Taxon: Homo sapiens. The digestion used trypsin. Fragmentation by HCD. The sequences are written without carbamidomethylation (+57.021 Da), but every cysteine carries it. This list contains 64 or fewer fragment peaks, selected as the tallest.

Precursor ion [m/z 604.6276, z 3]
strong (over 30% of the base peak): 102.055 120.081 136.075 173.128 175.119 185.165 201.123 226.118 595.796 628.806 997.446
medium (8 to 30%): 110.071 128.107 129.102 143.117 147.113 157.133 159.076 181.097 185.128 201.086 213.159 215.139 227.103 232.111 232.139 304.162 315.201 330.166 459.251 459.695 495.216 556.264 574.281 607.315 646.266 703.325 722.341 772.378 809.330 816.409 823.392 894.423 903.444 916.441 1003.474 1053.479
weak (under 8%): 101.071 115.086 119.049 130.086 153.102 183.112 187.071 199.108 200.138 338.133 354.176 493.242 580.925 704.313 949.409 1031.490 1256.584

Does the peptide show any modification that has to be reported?
No modification to report.

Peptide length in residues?
Residues: 17.

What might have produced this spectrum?
1) SLEPEPQQSLEDGSPAK: 0.99

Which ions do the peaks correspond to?
m/z 101.07: Q immonium
m/z 102.06: E immonium
m/z 129.10: y1-H2O
m/z 130.09: y1-NH3
m/z 147.11: y1
m/z 173.13: a2
m/z 183.11: b2-H2O
m/z 200.14: y2-H2O
m/z 201.12: b2
m/z 315.20: y3
m/z 330.17: b3
m/z 354.18: internal PQQ
m/z 459.25: y5
m/z 556.26: b5
m/z 574.28: y6
m/z 628.81: y12++
m/z 703.33: y7
m/z 816.41: y8
m/z 903.44: y9
m/z 1031.49: y10

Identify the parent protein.
Protein HID1 (HID1, Q8IV36), residues 640 to 656.

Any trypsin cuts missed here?
Count: 0.

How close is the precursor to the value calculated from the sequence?
Error +1.4 ppm vs. calculated m/z 604.6268.

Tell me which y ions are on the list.
y1, y3, y5, y6, y7, y8, y9, y10 and y12.